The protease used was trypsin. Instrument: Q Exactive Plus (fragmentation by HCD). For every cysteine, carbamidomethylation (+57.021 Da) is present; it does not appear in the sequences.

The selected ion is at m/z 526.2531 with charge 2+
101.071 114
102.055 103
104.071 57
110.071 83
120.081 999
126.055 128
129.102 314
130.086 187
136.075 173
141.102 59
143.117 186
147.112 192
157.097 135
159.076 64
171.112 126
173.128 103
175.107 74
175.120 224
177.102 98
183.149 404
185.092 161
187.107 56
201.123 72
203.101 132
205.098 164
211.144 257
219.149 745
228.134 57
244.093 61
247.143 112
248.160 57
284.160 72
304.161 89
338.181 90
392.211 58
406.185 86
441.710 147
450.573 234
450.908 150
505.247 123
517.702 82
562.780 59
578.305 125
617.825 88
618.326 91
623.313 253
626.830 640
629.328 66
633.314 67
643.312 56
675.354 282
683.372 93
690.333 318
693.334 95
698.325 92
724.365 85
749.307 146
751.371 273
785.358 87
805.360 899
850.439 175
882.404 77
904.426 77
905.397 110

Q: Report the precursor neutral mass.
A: The calculation (m/z − 1.00728) × 2 returns 1050.492 Da.

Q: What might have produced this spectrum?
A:
1) FVDGQVCAR - 0.99

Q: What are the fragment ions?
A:
imm Q: 101.071
imm F: 120.081
y1: 175.120
a2: 219.149
b2: 247.143
y3: 406.185
y5: 633.314
y6: 690.333
y7: 805.360
y8: 904.426